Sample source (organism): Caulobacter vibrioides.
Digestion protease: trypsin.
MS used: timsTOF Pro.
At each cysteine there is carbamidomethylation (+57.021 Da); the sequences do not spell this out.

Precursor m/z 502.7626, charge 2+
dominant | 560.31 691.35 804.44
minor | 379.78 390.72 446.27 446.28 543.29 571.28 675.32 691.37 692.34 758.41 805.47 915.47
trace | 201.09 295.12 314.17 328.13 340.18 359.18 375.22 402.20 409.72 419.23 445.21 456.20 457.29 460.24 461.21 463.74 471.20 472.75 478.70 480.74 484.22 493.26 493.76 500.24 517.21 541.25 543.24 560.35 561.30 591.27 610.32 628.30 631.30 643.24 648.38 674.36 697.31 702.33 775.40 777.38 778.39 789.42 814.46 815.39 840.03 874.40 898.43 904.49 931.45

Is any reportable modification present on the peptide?
No modifications to list.

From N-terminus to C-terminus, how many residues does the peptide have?
The peptide is 9 residues long.

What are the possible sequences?
* AELMNAISR: probable

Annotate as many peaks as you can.
201.09: b2, 314.17: b3, 445.21: b4, 446.27: y4, 493.76: prec-18^2+, 541.25: b5-18, 543.29: y5-17, 560.31: y5, 691.35: y6, 804.44: y7, 915.47: y8-18

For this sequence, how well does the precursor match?
The deviation from the calculated m/z of 502.7633 is -1.4 ppm.